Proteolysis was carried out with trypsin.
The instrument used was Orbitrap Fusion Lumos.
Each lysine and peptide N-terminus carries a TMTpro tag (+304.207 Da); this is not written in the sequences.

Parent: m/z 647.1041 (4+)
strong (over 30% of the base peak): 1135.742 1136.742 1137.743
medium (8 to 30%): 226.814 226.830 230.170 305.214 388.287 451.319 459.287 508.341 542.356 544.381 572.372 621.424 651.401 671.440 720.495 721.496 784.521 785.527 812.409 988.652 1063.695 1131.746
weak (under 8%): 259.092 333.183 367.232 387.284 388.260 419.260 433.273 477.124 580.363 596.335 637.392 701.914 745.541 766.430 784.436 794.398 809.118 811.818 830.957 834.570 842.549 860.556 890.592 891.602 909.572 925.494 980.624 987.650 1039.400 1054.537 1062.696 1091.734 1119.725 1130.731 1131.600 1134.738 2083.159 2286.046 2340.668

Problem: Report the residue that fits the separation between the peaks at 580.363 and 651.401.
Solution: They sit 71.038 apart, and that matches alanine (A) (residue mass 71.037).

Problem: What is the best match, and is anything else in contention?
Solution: QYSELEEEW[+3.9949]KAEK, probability 90%

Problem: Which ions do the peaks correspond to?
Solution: 305.214: intact tag | 433.273: b1 | 451.319: y1 | 542.356: y4^2+ | 580.363: y2 | 596.335: b2 | 637.392: y5^2+ | 651.401: y3 | 701.914: y6^2+ | 766.430: y7^2+ | 794.398: b4-H2O | 812.409: b4 | 830.957: y8^2+ | 925.494: b5 | 1054.537: b6